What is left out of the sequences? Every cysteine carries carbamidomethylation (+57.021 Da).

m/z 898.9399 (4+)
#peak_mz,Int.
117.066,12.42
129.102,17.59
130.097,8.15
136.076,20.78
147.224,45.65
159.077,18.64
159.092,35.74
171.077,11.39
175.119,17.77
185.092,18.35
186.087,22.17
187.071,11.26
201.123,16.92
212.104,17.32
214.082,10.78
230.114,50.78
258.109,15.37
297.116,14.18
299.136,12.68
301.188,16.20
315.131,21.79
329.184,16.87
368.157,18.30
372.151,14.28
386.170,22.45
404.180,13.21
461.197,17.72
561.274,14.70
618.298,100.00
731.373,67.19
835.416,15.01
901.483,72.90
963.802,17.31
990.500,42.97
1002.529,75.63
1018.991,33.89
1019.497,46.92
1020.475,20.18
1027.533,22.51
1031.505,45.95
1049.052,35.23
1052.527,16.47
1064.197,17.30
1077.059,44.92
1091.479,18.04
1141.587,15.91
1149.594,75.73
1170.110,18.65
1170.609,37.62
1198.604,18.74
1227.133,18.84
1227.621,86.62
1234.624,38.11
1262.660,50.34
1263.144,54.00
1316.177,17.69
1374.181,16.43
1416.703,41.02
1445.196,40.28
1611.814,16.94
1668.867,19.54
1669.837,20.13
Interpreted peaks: -
Putative IDs: no confident match

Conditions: Peptides were produced with trypsin as the protease. Instrument: Orbitrap Fusion Lumos; fragmentation: HCD.